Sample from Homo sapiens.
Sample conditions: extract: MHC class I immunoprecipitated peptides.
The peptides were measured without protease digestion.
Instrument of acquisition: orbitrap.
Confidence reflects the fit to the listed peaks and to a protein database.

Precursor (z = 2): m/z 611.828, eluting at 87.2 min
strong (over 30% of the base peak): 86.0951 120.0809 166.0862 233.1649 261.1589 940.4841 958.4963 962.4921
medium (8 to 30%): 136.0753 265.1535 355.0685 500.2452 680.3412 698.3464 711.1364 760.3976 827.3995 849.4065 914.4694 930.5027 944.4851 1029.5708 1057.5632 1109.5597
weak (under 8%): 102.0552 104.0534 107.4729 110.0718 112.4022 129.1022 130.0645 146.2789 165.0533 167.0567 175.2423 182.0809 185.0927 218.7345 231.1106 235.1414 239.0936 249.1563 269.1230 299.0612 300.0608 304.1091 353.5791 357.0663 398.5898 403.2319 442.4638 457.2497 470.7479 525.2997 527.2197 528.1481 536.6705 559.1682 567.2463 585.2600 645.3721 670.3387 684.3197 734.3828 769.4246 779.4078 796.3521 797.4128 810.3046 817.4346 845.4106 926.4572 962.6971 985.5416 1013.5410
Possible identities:
1. IFIDRDPTVF	0.99
Molecular formula: C58H87N13O16 | Intensity explained: 76% | Backbone bonds with an ion: 8 of 9 | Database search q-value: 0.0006 | Taxon: Homo sapiens | Neutral mass: 1221.641 Da | Order taken from the database: P7-T8
Fragment matches: {"immonium L/I": 86.10, "immonium F": 120.08, "y1": 166.09, "a2": 233.16, "b2": 261.16, "y2": 265.15, "b8-H2O(2+)": 470.75, "int IDRD": 500.25, "b5": 645.37, "y6": 734.38, "b6": 760.40, "y7": 849.41, "a8": 930.50, "b8-H2O": 940.48, "y8-H2O": 944.49, "b8": 958.50, "y8": 962.49, "a9": 1029.57, "b9": 1057.56, "y9": 1109.56}